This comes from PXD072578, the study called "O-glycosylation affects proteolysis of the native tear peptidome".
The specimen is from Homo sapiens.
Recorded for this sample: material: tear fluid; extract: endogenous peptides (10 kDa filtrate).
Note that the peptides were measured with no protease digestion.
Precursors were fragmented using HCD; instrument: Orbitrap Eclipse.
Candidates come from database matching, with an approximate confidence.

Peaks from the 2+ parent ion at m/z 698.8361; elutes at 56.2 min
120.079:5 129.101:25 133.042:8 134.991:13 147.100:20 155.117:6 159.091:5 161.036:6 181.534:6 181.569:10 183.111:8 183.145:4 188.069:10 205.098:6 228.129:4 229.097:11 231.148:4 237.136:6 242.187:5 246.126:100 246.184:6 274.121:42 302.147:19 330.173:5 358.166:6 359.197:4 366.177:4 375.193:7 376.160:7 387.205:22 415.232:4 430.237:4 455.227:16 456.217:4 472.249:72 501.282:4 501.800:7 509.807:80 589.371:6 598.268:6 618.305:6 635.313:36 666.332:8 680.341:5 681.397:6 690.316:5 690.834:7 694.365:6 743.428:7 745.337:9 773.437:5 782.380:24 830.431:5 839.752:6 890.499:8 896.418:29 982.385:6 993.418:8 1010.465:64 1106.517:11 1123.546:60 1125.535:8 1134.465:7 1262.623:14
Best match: C(+57.02)LLNNFYPREA 99%
Formula: C62H93N17O18S | Calculated monoisotopic mass: 1395.6605 Da | Intensity explained: 56% | Bond coverage: 7 of 10 | Observed mass: 1395.658 Da | Order not fixed by the main ion series: C1-L2, R9-A11
Annotated peaks:
120.079 5 immonium F
129.101 25 ?
133.042 8 a1
134.991 13 ?
147.100 20 ?
155.117 6 ?
159.091 5 ?
161.036 6 ?
181.534 6 ?
181.569 10 ?
183.111 8 ?
183.145 4 ?
188.069 10 ?
205.098 6 ?
228.129 4 ?
229.097 11 ?
231.148 4 ?
237.136 6 ?
242.187 5 ?
246.126 100 a2
246.184 6 ?
274.121 42 b2
302.147 19 ?
330.173 5 ?
358.166 6 y3-NH3
359.197 4 ?
366.177 4 ?
375.193 7 y3
376.160 7 internal NNF
387.205 22 b3
415.232 4 ?
430.237 4 ?
455.227 16 y4-NH3
456.217 4 ?
472.249 72 y4
501.282 4 ?
501.800 7 ?
509.807 80 ?
589.371 6 ?
598.268 6 b5-NH3
618.305 6 ?
635.313 36 y5
666.332 8 ?
680.341 5 ?
681.397 6 ?
690.316 5 parent-NH3 2+
690.834 7 ?
694.365 6 ?
743.428 7 ?
745.337 9 b6-NH3
773.437 5 ?
782.380 24 y6
830.431 5 ?
839.752 6 ?
890.499 8 ?
896.418 29 y7
982.385 6 ?
993.418 8 ?
1010.465 64 y8
1106.517 11 y9-NH3
1123.546 60 y9
1125.535 8 ?
1134.465 7 ?
1262.623 14 ?